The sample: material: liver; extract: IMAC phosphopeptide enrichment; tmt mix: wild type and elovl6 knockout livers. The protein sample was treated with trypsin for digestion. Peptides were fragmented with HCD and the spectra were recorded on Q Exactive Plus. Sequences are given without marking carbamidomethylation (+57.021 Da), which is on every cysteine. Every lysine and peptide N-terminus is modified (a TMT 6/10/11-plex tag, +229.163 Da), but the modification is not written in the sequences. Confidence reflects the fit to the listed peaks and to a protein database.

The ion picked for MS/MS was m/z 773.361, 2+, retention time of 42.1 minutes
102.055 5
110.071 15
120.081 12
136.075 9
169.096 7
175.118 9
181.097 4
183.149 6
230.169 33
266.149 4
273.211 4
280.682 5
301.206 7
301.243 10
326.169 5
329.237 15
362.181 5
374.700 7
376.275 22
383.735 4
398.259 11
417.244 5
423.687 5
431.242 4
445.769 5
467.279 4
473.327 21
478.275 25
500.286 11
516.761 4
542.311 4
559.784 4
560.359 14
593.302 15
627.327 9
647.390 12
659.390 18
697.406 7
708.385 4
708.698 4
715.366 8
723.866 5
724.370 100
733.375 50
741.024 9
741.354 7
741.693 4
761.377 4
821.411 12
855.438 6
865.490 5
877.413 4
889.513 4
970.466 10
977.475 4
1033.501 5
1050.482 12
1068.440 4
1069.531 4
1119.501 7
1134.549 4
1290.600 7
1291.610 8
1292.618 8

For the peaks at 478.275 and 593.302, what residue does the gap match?
Observed difference: 115.027. Matching residue: aspartate (D). Residue mass: 115.027.

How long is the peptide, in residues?
The peptide has 12 residues.

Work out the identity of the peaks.
- 175.12: y1
- 478.28: y4
- 593.30: y5
- 821.41: y7
- 1050.48: y10
- 329.24: b1
- 1068.44: b8
- 362.18: y3-NH3
- 1119.50: y11-H3PO4
- 398.26: b2-H3PO4
- 627.33: b5-H3PO4
- 855.44: b7-H3PO4
- 970.47: b8-H3PO4
- 1069.53: b9-H3PO4
- 301.24: a1
- 724.37: p-H3PO4++
- 120.08: imm F
- 230.17: intact tag

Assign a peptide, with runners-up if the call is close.
VS(ph)GGDIDDVFGR, very high, 99%

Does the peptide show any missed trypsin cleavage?
Zero missed sites.

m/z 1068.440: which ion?
Ion b8 is the peak at m/z 1068.440: the first 8 residues (VSGGDIDD), charge 1+.

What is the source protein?
Syntaxin-7 (stx7l, A0AC58I6H3), residues 125 to 136.